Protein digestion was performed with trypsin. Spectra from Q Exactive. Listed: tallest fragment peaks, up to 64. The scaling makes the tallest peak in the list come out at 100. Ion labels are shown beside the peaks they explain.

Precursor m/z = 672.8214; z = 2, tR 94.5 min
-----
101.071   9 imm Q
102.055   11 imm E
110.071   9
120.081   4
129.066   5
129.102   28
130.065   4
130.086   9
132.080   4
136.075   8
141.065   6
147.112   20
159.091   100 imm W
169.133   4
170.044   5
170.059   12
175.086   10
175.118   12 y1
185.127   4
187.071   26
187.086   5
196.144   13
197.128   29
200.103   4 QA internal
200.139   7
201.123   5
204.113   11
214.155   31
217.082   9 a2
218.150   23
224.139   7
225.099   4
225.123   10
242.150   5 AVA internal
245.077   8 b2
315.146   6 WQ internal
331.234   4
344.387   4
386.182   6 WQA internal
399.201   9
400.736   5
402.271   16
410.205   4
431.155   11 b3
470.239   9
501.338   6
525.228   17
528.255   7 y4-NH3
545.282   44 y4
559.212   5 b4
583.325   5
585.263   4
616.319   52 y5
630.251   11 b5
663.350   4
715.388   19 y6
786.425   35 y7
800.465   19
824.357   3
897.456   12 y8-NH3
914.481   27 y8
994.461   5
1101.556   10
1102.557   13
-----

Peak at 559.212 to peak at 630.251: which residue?
The spacing of 71.039 matches alanine (A), whose residue mass is 71.037.

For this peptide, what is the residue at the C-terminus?
Arginine, i.e. R.

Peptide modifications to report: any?
No modification to report.

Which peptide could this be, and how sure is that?
DEWQAVAPSWR [almost certain, 99%]